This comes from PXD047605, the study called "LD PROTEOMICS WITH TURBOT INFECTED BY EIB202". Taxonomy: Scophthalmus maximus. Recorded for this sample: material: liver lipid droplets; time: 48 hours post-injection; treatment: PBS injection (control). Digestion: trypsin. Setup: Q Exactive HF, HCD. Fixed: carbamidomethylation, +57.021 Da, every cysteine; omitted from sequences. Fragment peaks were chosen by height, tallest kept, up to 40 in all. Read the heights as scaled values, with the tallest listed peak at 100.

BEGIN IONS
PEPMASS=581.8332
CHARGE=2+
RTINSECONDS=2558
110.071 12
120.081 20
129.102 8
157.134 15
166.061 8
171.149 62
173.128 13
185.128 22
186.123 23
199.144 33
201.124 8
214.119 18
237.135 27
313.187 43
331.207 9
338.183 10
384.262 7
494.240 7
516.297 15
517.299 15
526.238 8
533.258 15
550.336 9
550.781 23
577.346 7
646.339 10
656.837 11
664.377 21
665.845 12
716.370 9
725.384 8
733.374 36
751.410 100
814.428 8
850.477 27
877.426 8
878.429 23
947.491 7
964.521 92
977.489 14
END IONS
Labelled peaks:
m/z 331.207: y3
m/z 577.346: y5
m/z 664.377: y6
m/z 751.410: y7
m/z 850.477: y8
m/z 964.521: y9
m/z 199.144: b2
m/z 313.187: b3
m/z 947.491: y9-NH3
m/z 171.149: a2
m/z 186.123: int VN-CO
m/z 214.119: int VN
m/z 120.081: Imm-F
Hits:
* VVNVSSFVGVR 0.99
Calculated mass: 1161.6506 Da
Precursor mass error: +1.1 ppm
Precursor neutral mass: 1161.652 Da
Probably mixed in: VHTIVVSVQHDDFISLEEQK/4 at m/z 581.55, with b2 237.135, b3 338.183, y4 533.258, b5 550.336, y5 646.339, y6 733.374